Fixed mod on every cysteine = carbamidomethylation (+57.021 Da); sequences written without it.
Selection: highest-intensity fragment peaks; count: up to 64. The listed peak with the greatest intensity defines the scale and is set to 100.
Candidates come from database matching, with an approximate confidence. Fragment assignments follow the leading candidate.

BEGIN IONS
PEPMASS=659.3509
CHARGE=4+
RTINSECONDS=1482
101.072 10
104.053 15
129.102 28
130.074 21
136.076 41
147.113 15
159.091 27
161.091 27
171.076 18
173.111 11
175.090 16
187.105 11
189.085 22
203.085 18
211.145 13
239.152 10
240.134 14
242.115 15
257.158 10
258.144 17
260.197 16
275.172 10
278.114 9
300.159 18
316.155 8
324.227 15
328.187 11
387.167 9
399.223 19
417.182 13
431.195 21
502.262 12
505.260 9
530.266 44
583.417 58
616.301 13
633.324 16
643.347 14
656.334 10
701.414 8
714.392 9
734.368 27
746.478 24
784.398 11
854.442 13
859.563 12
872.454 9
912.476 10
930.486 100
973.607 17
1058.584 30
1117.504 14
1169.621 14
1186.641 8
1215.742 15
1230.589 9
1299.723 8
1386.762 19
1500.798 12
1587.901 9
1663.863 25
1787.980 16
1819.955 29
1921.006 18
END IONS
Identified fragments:
ion	m/z
y(1)	147.113
y(2)	275.172
y(4)	505.260
y(5)	633.324
y(6)	734.368
b(2)	203.085
b(4)	431.195
b(5)	530.266
b(6)	643.347
y(1)-H2O	129.102
y(2)-NH3	258.144
y(5)-NH3	616.301
a(2)	175.090
internal LDV	328.187
internal ALDV	399.223
Imm-Q	101.072
Imm-M	104.053
Imm-Y	136.076
Interpretation: MALDVIGTGVYNSLQKPITQTEQK
How sure: probable, 90%
Modified residues: none; Chemical formula: C115H192N30O38S; Monoisotopic mass: 2633.3735 Da; Precursor mass error: +0.4 ppm; Bond coverage: 9 of 23; Precursor neutral mass: 2633.374 Da; Order not fixed by the main ion series: M1-A2, L3-D4, G7-I18, T21-E22

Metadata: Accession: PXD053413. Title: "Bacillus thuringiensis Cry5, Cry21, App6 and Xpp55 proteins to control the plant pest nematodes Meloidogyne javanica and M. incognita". Derived from Bacillus thuringiensis. Protein digestion was performed with trypsin. Measured on TripleTOF 6600.